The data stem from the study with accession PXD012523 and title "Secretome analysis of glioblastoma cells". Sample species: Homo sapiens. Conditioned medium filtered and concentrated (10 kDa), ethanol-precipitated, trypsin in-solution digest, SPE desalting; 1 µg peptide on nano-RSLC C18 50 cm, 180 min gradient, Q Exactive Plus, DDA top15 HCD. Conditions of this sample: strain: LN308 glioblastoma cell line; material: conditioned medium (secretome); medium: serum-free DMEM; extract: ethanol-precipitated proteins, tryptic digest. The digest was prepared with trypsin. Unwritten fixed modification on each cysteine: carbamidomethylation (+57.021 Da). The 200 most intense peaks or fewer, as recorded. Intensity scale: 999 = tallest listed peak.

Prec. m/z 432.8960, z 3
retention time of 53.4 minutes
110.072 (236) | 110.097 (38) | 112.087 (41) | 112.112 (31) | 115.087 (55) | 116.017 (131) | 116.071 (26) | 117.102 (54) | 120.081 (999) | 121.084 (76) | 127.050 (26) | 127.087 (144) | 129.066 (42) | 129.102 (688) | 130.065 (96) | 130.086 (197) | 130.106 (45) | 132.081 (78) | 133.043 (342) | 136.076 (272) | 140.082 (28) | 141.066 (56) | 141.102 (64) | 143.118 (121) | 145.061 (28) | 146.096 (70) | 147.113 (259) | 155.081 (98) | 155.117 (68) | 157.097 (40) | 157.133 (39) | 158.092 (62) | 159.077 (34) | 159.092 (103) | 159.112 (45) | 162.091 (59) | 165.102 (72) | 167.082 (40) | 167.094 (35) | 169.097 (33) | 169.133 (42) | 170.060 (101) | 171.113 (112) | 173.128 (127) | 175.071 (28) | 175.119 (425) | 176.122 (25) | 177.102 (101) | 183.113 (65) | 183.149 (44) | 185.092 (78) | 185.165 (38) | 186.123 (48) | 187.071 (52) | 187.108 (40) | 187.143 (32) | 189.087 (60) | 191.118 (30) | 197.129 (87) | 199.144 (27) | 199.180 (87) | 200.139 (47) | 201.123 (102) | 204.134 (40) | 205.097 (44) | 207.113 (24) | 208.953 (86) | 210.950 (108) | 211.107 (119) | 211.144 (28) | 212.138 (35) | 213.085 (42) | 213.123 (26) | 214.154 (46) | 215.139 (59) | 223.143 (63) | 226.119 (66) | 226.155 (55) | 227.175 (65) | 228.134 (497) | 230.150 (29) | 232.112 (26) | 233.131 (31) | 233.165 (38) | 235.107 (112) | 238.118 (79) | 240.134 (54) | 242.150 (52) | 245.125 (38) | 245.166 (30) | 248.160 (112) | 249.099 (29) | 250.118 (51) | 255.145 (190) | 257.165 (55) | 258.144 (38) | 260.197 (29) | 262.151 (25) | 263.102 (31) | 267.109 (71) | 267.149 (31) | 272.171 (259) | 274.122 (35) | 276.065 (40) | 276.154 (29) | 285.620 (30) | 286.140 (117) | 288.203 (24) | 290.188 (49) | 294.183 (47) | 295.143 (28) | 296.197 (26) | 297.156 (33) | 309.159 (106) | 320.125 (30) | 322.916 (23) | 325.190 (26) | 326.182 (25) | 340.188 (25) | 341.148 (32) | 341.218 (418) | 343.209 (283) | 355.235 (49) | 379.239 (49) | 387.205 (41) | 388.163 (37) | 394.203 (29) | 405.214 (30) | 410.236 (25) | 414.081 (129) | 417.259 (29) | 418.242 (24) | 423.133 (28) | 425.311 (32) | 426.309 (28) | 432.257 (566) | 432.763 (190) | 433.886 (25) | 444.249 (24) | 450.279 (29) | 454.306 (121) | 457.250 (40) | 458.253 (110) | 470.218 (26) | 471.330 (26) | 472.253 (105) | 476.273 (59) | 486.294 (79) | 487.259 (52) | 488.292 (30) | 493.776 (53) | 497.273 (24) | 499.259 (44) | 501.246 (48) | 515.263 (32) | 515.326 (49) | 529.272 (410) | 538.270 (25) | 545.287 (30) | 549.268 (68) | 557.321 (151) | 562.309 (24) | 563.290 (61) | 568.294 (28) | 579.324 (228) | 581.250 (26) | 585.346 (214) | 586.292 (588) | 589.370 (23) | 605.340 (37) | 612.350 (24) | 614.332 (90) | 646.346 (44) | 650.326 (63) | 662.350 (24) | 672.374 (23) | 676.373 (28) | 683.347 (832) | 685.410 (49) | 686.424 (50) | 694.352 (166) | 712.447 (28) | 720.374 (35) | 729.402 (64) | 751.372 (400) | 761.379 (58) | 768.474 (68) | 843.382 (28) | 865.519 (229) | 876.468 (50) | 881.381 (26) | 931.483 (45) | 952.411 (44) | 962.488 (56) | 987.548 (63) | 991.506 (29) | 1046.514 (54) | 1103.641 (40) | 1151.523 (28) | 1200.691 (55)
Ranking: {"VQLLCPGGEAPR": 0.99}
Molecular formula: C55H93N17O17S
Explained intensity: 28%
From protein: Sclerostin (SOST, Q9BQB4)
Location: 144-155
Taxon: Homo sapiens
Measured neutral mass: 1295.666 Da
Order not fixed by the main ion series: V1-Q2
Annotation: 112.087 immonium R-NH3; 133.043 immonium C(cam); 158.092 y1-NH3; 175.119 y1; 176.122 y1 M+1; 200.139 a2; 211.107 b2-NH3; 228.134 b2; 255.145 y2-NH3; 272.171 y2; 326.182 y3-NH3; 341.148 internal PGGE; 341.218 b3; 343.209 y3; 355.235 internal QLL; 387.205 internal LLC; 426.309 a4; 454.306 b4; 470.218 y9-NH3++; 472.253 y4; 515.263 internal QLLC; 529.272 y5; 586.292 y6; 614.332 b5; 683.347 y7; 843.382 y8